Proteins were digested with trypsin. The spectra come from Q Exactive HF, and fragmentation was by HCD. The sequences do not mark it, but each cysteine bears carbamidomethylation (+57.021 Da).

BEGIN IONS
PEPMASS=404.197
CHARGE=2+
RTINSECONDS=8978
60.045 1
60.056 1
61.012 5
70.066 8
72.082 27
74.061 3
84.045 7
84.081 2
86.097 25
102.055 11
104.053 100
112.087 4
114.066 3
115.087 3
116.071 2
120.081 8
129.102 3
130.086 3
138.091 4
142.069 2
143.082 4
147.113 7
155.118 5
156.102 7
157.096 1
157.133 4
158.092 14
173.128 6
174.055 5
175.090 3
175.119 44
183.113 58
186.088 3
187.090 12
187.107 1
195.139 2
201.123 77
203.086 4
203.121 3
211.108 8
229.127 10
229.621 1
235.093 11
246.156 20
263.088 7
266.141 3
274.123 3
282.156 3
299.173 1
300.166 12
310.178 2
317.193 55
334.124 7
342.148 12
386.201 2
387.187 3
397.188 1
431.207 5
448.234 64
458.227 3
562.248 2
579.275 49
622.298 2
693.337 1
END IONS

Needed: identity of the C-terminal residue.
R, that is, arginine.

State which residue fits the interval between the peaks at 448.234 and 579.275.
Taking the difference yields 131.041, in agreement with methionine (M), residue mass 131.040.

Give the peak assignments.
72.08	immonium V
84.05	immonium E-H2O
102.06	a1
104.05	immonium M
112.09	immonium R-NH3
115.09	internal AA-CO
143.08	internal AA
158.09	y1-NH3
175.09	internal MA-CO
175.12	y1
201.12	a2
203.09	internal MA
211.11	b2-H2O
229.13	y2-NH3
235.09	internal MM-CO
246.16	y2
263.09	internal MM
274.12	internal MAA
300.17	y3-NH3
317.19	y3
334.12	internal MMA
342.15	b3-H2O
431.21	y4-NH3
448.23	y4
579.28	y5

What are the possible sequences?
1. EVMMAAR	0.99

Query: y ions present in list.
y1, y2, y3, y4 and y5.

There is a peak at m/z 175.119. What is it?
Ion y1 is the peak at m/z 175.119: the last residue (R), charge 1+.

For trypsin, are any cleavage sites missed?
It has none.

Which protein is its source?
Cytochrome c oxidase subunit 5B, mitochondrial (COX5B, A0ABI7XUB4), residues 50 to 56.